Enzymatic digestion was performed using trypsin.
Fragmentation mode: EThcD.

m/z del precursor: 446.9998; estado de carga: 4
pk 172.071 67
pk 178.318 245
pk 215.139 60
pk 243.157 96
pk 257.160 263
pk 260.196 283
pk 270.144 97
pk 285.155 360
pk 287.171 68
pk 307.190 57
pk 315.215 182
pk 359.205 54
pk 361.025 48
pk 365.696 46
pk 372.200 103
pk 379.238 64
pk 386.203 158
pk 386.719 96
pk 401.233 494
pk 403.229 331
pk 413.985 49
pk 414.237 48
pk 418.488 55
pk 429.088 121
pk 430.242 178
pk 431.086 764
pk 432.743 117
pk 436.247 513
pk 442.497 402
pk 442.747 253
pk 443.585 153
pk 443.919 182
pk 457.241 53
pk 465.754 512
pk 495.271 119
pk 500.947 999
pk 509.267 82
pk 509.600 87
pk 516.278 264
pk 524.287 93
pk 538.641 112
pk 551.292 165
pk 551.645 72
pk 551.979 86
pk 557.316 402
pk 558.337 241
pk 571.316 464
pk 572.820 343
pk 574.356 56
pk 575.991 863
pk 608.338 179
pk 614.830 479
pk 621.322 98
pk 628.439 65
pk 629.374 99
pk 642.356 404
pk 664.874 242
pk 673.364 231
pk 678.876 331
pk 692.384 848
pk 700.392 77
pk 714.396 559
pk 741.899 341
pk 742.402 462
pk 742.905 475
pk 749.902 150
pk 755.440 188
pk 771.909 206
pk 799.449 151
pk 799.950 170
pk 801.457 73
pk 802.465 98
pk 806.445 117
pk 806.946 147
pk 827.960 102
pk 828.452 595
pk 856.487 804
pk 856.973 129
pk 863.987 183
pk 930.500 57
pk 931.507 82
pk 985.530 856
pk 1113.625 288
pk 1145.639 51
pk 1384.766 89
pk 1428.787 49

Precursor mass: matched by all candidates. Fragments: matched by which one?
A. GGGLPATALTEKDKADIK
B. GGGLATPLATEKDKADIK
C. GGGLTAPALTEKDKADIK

Option C. Matched b, y, c and z ions: 34 for A, 35 for B and 41 for C.

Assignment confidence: confident
Peak assignments:
260.196 y2
574.356 y5
524.287 y9²⁺
664.874 y12²⁺
443.585 y12³⁺
700.392 y13²⁺
500.947 y14³⁺
538.641 y15³⁺
418.488 y16⁴⁺
432.743 y17⁴⁺
359.205 z3
430.242 z4
558.337 z5
673.364 z6
801.457 z7
401.233 z7²⁺
930.500 z8
465.754 z8²⁺
516.278 z9²⁺
572.820 z10²⁺
608.338 z11²⁺
692.384 z13²⁺
742.905 z14²⁺
799.449 z15²⁺
827.960 z16²⁺
172.071 b3
285.155 b4
386.203 b5
457.241 b6
509.267 b16³⁺
403.229 c5
571.316 c7
642.356 c8
755.440 c9
856.487 c10
985.530 c11
1113.625 c12
557.316 c12²⁺
614.830 c13²⁺
678.876 c14²⁺
714.396 c15²⁺
771.909 c16²⁺
828.452 c17²⁺
742.402 y14-NH3²⁺
802.465 z7+H
931.507 z8+H
1145.639 z10+H
1384.766 z13+H
257.160 a4
442.497 p-H2O⁴⁺
215.139 internal-LT
270.144 internal-TAP
442.747 p-H2O⁴⁺ M+1
443.919 y12³⁺ M+1
509.600 b16³⁺ M+1
799.950 z15²⁺ M+1